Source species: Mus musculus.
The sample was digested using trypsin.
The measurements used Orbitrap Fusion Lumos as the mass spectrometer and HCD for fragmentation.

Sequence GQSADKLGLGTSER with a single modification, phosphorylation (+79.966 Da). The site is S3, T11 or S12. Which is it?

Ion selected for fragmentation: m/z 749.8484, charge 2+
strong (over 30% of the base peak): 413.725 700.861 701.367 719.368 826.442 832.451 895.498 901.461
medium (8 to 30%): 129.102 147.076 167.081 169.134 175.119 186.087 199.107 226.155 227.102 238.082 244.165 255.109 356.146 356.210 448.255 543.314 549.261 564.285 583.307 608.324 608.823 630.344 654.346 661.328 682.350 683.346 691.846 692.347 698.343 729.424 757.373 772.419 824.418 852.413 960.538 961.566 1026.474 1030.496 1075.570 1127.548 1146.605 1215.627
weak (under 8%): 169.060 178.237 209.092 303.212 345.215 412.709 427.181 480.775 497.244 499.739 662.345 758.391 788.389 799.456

The site turns out to be S3: GQS[Phospho]ADKLGLGTSER. y5 at 549.261, y7 at 719.368 and y8 at 832.451 will fit S3 but will not fit T11. Take y5 at 549.261, y7 at 719.368 and y8 at 832.451: this evidence fits S3 and not S12.

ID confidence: 0.99
Fragment ions: {"169.060": "b2-NH3", "175.119": "y1", "186.087": "b2", "255.109": "b3-H3PO4", "480.775": "y9(2+)", "549.261": "y5", "608.324": "y12-H3PO4(2+)", "608.823": "y12-H3PO4(2+) iso1", "662.345": "y6", "682.350": "b7-H3PO4", "700.861": "precursor-H3PO4(2+)", "719.368": "y7", "832.451": "y8", "960.538": "y9", "1075.570": "y10", "1146.605": "y11", "1215.627": "y12-H3PO4"}